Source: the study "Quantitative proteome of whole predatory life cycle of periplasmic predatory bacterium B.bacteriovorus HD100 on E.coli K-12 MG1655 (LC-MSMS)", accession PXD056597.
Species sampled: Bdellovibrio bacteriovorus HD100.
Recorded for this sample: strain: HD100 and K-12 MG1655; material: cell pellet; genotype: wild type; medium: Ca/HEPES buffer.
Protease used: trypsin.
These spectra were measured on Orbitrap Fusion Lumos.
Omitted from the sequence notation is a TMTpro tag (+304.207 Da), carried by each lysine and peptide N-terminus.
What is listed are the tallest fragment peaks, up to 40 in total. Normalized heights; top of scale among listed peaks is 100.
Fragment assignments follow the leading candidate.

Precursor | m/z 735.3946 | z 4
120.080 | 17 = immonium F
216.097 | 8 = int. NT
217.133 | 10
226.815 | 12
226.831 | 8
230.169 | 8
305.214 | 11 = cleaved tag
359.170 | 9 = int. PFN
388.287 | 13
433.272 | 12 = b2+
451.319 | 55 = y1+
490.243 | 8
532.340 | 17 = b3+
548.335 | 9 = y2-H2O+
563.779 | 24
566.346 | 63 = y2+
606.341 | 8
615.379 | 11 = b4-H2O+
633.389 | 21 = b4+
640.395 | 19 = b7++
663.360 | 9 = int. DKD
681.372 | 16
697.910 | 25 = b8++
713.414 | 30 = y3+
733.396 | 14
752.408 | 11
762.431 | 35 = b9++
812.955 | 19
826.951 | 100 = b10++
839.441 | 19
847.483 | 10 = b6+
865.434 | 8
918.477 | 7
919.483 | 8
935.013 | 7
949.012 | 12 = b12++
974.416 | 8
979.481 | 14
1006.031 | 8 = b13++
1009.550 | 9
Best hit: GAVTVDKDEEPFNTNFDK (prob. 99%)
Mods: only the fixed ones
Formula: C112[13C]21H207N25[15N]6O42
Calculated monoisotopic mass: 2937.5542 Da
Error: -1.7 ppm
Matched intensity: 67%
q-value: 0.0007
Taxon: Bdellovibrio bacteriovorus
Order not shown by the fragments: G1-A2, V5-D6, P11-F12, T14-N15
Looks chimeric with: TAEQMNFAGLSADDK [z=3] - b3+ 606.341, y3+ 681.372, y4+ 752.408, y5+ 839.441, b5+ 865.434, b6+ 979.481, y7+ 1009.550